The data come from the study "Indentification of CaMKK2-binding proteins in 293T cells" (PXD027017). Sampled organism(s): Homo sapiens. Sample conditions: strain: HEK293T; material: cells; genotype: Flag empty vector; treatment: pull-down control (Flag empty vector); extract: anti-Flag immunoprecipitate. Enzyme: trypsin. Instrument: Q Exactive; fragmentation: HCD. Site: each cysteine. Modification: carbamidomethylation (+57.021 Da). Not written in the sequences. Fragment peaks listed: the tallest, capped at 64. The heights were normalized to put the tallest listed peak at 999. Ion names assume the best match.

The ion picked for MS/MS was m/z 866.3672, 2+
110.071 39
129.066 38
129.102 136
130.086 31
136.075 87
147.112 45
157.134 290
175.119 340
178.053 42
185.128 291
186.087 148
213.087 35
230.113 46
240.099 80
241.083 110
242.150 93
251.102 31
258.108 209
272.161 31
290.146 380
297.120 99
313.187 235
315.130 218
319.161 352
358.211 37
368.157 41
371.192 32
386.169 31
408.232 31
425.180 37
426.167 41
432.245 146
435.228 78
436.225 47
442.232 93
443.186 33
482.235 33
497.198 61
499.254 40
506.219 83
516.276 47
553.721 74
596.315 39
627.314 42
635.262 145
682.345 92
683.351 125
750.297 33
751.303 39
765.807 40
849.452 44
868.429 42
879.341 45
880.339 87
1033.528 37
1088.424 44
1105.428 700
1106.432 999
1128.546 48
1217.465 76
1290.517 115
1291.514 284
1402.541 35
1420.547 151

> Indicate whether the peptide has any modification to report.
Nope.

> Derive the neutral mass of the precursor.
First m/z − 1.00728, then × 2: 1730.720 Da.

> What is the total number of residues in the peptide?
It contains 15 residues.

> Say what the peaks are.
y1 +R: 175.119
y2 +D: 290.146
y4 +TD: 506.219
y5 +E: 635.262
y6 +D: 750.297
y7 +E: 879.341
y9 +PE: 1105.428
y11 +GQ: 1290.517
b2 +AL: 185.128
b3 +Q: 313.187
b4 +E: 442.232
b5 +G: 499.254
b6 +Q: 627.314
y12-NH3: 1402.541
y13-NH3^2: 765.807
a2: 157.134
internal QEG-H2O: 297.120
internal QEG: 315.130
internal LQE: 371.192
internal QEGQ: 443.186

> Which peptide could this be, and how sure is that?
ALQEGQPEEDETDDR
P(correct): 0.99
Alternatives: none

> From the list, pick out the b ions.
b2, b3, b4, b5 and b6.

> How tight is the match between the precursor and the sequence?
Using the theoretical m/z of 866.3688, one obtains an error of -1.9 ppm.